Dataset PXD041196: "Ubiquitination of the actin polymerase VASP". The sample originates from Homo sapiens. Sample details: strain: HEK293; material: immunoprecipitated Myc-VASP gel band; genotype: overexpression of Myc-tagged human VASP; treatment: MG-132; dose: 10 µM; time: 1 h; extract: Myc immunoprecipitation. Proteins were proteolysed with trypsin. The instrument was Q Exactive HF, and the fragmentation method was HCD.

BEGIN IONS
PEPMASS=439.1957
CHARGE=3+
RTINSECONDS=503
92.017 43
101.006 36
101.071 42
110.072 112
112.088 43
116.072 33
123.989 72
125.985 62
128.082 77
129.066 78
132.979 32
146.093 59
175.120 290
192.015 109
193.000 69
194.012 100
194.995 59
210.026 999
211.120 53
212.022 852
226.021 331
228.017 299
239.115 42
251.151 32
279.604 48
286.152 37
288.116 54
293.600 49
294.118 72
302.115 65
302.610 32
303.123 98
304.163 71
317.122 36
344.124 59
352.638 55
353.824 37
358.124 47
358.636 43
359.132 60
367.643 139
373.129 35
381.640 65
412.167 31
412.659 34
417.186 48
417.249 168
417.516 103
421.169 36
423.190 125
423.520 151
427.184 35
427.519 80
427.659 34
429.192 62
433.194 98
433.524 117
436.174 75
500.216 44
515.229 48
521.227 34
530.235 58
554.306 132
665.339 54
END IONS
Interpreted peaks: y1 +R = 175.12 | y2 +E = 304.16 | y3 +I = 417.25 | y4 +H = 554.31 | y9 2+ = 530.24 | y9 3+ = 353.82 | y2-H2O = 286.15 | y5-NH3 2+ = 352.64 | y9-H2O 2+ = 521.23 | b2-H2O = 239.12 | a1 = 101.07 | prec-H2O 3+ = 433.19 | prec-NH3 3+ = 433.52 | Imm-H = 110.07 | Imm-R-NH3 = 112.09
Peptide: QQPGPSEHIER, carrying a calcium ion in place of two protons (+37.947 Da) at an undetermined site
How sure: fairly high, 90%
From protein: Vasodilator-stimulated phosphoprotein (VASP, P50552) | Position in protein: 144-154 | Protein's organism: Homo sapiens | Precursor neutral mass: 1314.565 Da